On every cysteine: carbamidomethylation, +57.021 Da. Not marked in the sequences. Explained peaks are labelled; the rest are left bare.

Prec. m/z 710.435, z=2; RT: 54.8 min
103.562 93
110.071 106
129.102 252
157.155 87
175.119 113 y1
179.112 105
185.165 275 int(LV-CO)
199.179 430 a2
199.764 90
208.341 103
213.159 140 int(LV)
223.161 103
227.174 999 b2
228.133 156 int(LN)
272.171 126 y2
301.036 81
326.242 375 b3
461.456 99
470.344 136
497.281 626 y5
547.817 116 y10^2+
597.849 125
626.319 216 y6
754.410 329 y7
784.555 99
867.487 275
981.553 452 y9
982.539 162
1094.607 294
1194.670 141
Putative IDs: {"LLVLNLKEPGAPR": "99%"}
Mods: none
Chemical formula: C65H114N18O17
Monoisotopic mass: 1418.8609 Da
Bond coverage: 8 of 12
Protein match: NAD-dependent aldehyde dehydrogenase (NITMOv2_4299, A0A0K2GIB6)
Residues: 468-480
Organism: Nitrospira moscoviensis
Order not fixed by the main ion series: N5-L6, P9-A11

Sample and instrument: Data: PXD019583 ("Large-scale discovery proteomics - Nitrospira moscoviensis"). Sampled organism(s): Nitrospira moscoviensis. Sample details: run type: fraction series; strain: M-1; genome: NZ_CP011801.1; material: cells; medium: NOB mineral salts medium with nitrite; setting: membrane bioreactor, steady state; extract: soluble protein fraction, high pH reversed-phase fractionated; fraction: high pH fraction 7. Digestion was done with trypsin. Measurements were performed with Q Exactive as the instrument.